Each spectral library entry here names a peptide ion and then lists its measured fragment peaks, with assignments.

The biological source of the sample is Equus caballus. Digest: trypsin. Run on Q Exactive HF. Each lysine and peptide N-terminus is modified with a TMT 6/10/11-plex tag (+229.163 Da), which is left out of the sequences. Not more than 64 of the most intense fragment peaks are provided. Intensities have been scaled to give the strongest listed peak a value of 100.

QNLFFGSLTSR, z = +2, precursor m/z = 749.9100
<112.087, 10> imm. R-NH3
<115.087, 7>
<116.071, 8>
<120.081, 48> imm. F
<158.092, 19> y1-NH3
<169.134, 7>
<173.150, 9>
<175.119, 71> y1
<176.160, 8>
<183.149, 6>
<188.160, 8>
<189.087, 8> internal-TS
<197.128, 8>
<202.118, 6>
<228.134, 6> internal-NL
<230.170, 100> whole tag
<245.124, 15> y2-NH3
<247.197, 10>
<248.181, 9>
<262.151, 11> y2
<272.160, 10>
<274.118, 8>
<328.161, 6>
<330.233, 29> a1
<346.172, 10> y3-NH3
<358.228, 60> b1
<363.197, 6> y3
<376.276, 8>
<440.250, 6>
<444.277, 9> a2
<472.272, 48> b2
<557.361, 22> a3
<574.851, 7>
<583.858, 8>
<585.355, 41> b3
<620.336, 13> y6
<629.346, 6>
<704.428, 8> a4
<718.430, 8>
<732.424, 53> b4
<740.906, 16> precursor-H2O²⁺
<741.406, 26> precursor-NH3²⁺
<767.404, 21> y7
<787.475, 12>
<879.494, 13> b5
<914.472, 30> y8
<936.512, 17> b6
<995.550, 9> a7
<1005.537, 9> b7-H2O
<1023.545, 32> b7
<1027.558, 17> y9
<1037.545, 6>
<1136.629, 8> b8
<1141.601, 39> y10
<1269.655, 12>
<1299.672, 5>
<1323.685, 7>
<1324.687, 7>
<1325.689, 11>
<1340.696, 39>
<1341.698, 66>
<1343.822, 7>
<1370.708, 11>
<1371.710, 13>
Confidence: 99%

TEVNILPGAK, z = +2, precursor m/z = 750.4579
<110.072, 5>
<112.076, 2>
<120.081, 2>
<173.150, 5>
<175.108, 3>
<175.119, 3>
<175.156, 4>
<176.160, 8>
<186.153, 2>
<188.160, 5>
<204.098, 3>
<212.767, 2>
<212.774, 4>
<212.782, 2>
<228.134, 2> internal-NI
<230.170, 100> whole tag
<246.145, 3>
<248.181, 9>
<303.222, 4> a1
<315.259, 24>
<327.201, 2> internal-VNI
<331.217, 8> b1
<343.254, 35>
<376.275, 18> y1
<377.237, 2>
<400.275, 24>
<432.265, 6> a2
<443.259, 2>
<444.258, 2>
<445.260, 3>
<447.313, 5> y2
<460.260, 22> b2
<504.334, 5> y3
<519.349, 17>
<531.334, 3> a3
<547.344, 24>
<559.329, 11> b3
<564.369, 2>
<600.384, 3>
<601.387, 67> y4
<645.374, 3> a4
<647.408, 8>
<656.392, 4>
<673.372, 31> b4
<675.402, 17>
<714.471, 15> y5
<717.921, 2>
<732.419, 2>
<733.407, 8>
<741.452, 3> precursor-H2O²⁺
<741.950, 5> precursor-NH3²⁺
<758.461, 8> a5
<769.476, 4>
<785.455, 2>
<786.455, 27> b5
<827.551, 3> y6
<871.540, 3> a6
<899.540, 29> b6
<941.598, 5> y7
<1040.660, 3> y8
<1124.643, 2> b9
<1341.778, 4>
<1342.780, 5>
<1343.781, 5>
Confidence: 99%

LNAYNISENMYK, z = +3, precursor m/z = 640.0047
<120.081, 15>
<136.076, 70> imm. Y
<170.092, 5>
<171.076, 5>
<173.149, 4>
<175.119, 4>
<176.160, 6>
<183.113, 5>
<188.159, 6>
<189.087, 8> internal-SE-CO
<199.071, 4> internal-SE-H2O
<200.139, 5> internal-NI-CO
<217.082, 10> internal-SE
<218.096, 4>
<226.082, 5>
<228.134, 4> internal-NI
<230.170, 83> whole tag
<248.181, 12>
<278.113, 7> internal-YN
<301.243, 5>
<315.259, 13> a1
<323.691, 5>
<329.238, 8>
<331.125, 7> internal-SEN
<343.254, 21> b1
<375.272, 4>
<376.275, 100> y1
<430.286, 7>
<456.337, 4>
<457.297, 28> b2
<473.328, 5>
<479.294, 4>
<489.359, 14>
<500.339, 17> a3
<528.334, 84> b3
<539.339, 79> y2
<543.370, 16>
<589.856, 5>
<590.407, 20>
<642.438, 10>
<661.444, 9>
<663.402, 10> a4
<670.379, 19> y3
<691.397, 51> b4
<757.465, 47>
<767.396, 5> y4-NH3
<777.445, 12> a5
<784.422, 17> y4
<805.440, 97> b5
<823.414, 4>
<856.534, 9>
<890.531, 4> a6
<896.439, 5> y5-NH3
<913.464, 7> y5
<918.525, 11> b6
<936.499, 5>
<957.582, 5>
<983.470, 7> y6-NH3
<987.545, 5> b7-H2O
<1000.497, 11> y6
<1005.555, 5> b7
<1120.616, 4>
<1121.619, 12>
<1123.634, 8>
Confidence: 99%